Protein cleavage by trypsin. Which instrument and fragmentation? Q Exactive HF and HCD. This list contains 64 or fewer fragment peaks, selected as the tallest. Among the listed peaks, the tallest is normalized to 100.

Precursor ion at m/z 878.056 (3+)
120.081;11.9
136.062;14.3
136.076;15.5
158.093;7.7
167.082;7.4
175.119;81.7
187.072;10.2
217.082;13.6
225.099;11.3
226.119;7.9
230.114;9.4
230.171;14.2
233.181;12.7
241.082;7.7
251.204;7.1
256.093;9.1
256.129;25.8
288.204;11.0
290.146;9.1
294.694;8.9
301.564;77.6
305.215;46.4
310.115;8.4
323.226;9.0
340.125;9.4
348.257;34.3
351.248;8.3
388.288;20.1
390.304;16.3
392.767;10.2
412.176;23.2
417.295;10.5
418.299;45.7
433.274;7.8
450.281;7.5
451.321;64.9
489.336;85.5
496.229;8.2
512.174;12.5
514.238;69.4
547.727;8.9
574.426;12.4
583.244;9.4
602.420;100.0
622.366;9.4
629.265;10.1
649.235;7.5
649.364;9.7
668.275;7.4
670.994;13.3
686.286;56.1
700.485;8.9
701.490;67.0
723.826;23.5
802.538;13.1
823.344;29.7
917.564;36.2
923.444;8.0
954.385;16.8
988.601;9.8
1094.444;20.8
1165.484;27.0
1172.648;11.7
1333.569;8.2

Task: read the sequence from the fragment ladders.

Precursor m/z 878.056 at 3+ works out to 2631.146 Da neutral mass.

y-ion series, C-terminus onward, starting at 19.018 (water plus a proton):
y1 175.119: +156.101 = R
y2 290.146: +115.027 = D
y4 514.238: +224.092 = possibly H + S (order not shown)
y5 629.265: +115.027 = D
y6 686.286: +57.021 = G
y7 823.344: +137.058 = H
y8 954.385: +131.041 = M
Remainder from the last y ion to MH+: 1677.77 = a stretch that the mass alone does not identify

The b series goes from the N-terminus, and its starting value is a proton (1.007):
b1 418.299: +417.292 = L/I with the terminal +304.21
b2 489.336: +71.037 = A
b3 602.420: +113.084 = L/I
b4 701.490: +99.070 = V
b5 802.538: +101.048 = T
b6 917.564: +115.026 = D
b7 988.601: +71.037 = A

Between the cleavages of b 988.601 and y 954.385, by the precursor mass: 690.17 = a stretch that the mass alone does not identify

Result: [TMTpro]-LALVTDA{690.17}MHGD{224.092}DR, incomplete where a mass is shown. L stands for leucine or isoleucine, which have the same mass.

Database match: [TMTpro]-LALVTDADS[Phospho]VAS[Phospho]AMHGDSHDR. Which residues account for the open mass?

Gap 690.17 -> DS[Phospho]VAS[Phospho]A (690.166)
Gap 224.092 -> SH (224.091)
Peptide mass: 2631.136 Da (calculated).

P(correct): 99%
Assignments: y1-NH3 158.093, y1 175.119, int. DA 187.072, int. TD 217.082, int. SH 225.099, y2 290.146, cleaved tag 305.215, int. HGD 310.115, int. DSH 340.125, a1 390.304, y7 2+ 412.176, b1 418.299, b2 489.336, y4-H2O 496.229, y4 514.238, y10-H3PO4 2+ 547.727, a3 574.426, y11-H3PO4 2+ 583.244, b3 602.420, y5 629.265, y6-H2O 668.275, y6 686.286, b4 701.490, b5 802.538, y7 823.344, b6 917.564, y8 954.385, b7 988.601, y10-H3PO4 1094.444, y11-H3PO4 1165.484, b9-H3PO4 1172.648